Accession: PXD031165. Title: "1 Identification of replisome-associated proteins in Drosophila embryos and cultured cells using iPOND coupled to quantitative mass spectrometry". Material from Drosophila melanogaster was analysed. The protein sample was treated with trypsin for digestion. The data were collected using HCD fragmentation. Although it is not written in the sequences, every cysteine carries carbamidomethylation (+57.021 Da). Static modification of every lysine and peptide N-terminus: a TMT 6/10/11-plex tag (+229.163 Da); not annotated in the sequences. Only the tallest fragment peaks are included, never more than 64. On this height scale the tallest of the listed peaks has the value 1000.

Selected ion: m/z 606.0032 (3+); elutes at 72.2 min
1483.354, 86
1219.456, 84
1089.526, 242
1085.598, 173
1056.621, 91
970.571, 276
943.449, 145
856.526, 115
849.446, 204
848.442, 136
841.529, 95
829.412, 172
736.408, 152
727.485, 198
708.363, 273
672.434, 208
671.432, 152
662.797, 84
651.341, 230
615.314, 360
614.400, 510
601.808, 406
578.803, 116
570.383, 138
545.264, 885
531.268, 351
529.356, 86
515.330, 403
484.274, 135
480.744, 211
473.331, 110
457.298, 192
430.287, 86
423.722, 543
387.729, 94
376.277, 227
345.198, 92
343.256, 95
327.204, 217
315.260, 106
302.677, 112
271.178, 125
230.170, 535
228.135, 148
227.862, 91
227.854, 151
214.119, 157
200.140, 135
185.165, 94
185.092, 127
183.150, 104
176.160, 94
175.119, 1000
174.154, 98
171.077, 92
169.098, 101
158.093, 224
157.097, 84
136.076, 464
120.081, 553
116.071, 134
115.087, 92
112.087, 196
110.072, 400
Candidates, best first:
#1 DRMVDNEIVNILR - secure
Mass error: +0.1 ppm | Explained intensity: 60% | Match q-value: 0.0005 | Measured neutral mass: 1814.988 Da
Peaks accounted for: 175.119: y1 | 515.330: y4 | 614.400: y5 | 727.485: y6 | 856.526: y7 | 970.571: y8 | 1085.598: y9 | 736.408: y12++ | 345.198: b1 | 423.722: b5++ | 480.744: b6++ | 1089.526: b7 | 545.264: b7++ | 601.808: b8++ | 651.341: b9++ | 708.363: b10++ | 158.093: y1-NH3 | 271.178: y2-NH3 | 484.274: b2-NH3 | 615.314: b3-NH3 | 829.412: b5-NH3 | 943.449: b6-NH3 | 200.140: internal-NI-CO | 214.119: internal-VN | 228.135: internal-NI | 327.204: internal-IVN | 112.087: Imm-R-NH3 | 230.170: tag ion